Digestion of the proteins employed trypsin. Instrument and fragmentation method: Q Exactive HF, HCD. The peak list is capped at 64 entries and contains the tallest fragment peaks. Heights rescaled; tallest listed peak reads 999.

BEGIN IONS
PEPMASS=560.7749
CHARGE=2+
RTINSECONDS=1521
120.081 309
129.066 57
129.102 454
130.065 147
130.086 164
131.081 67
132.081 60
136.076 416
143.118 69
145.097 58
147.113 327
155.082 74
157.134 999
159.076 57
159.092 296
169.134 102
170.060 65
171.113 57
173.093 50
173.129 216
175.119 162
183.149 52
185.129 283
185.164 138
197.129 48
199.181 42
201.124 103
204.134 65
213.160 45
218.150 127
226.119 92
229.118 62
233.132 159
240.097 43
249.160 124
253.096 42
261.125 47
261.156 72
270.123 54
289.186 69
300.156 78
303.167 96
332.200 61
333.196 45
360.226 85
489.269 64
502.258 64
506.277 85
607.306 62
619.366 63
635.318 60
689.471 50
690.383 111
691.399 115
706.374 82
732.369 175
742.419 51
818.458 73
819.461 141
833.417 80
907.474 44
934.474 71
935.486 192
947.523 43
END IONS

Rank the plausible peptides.
WTTPSGASWK
ID confidence: confident, 99%
Also possible: none

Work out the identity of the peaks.
129.10 is y_1-H2O, 130.09 is y_1-NH3, 147.11 is y_1, 159.09 is Imm-W, 270.12 is b_2-H2O, 333.20 is y_2, 635.32 is y_6, 732.37 is y_7, 833.42 is y_8, 934.47 is y_9

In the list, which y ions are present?
y1, y2, y6, y7, y8 and y9.